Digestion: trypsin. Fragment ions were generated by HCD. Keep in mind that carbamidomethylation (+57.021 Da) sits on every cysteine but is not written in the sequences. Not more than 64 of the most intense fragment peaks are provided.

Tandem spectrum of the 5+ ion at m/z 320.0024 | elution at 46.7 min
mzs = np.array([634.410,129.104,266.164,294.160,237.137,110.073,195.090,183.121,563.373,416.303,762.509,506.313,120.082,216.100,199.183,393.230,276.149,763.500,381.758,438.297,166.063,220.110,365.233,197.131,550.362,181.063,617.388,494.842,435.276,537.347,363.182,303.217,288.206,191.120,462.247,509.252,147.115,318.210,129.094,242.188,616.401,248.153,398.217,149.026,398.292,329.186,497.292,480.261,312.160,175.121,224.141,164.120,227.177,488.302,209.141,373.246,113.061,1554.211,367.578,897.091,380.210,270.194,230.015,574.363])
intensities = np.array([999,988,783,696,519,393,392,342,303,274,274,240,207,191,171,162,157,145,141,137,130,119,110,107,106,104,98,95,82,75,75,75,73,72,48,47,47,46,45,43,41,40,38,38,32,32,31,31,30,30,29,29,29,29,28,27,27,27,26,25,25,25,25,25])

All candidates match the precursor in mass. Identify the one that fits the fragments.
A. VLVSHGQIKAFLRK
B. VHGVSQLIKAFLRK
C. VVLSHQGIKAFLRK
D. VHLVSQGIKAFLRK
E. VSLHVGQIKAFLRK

Pick B, VHGVSQLIKAFLRK.

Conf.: 0.99
What each peak is:
634.41 → y5
129.10 → y1-18
266.16 → a3
294.16 → b3
237.14 → b2
110.07 → H immonium
195.09 → internal HG
563.37 → y4
416.30 → y3
762.51 → y6
120.08 → F immonium
216.10 → internal SQ
199.18 → internal LI-28
393.23 → b4
276.15 → b3-18
381.76 → y6^2+
438.30 → y7^2+
365.23 → a4
550.36 → y9-17^2+
617.39 → y5-17
494.84 → y8^2+
303.22 → y2
462.25 → b5-18
147.12 → y1
242.19 → internal IK
398.29 → y3-18
329.19 → internal SQL
480.26 → b5
227.18 → internal LI
488.30 → internal AFLR
209.14 → a2
373.25 → y6-17^2+
270.19 → internal LR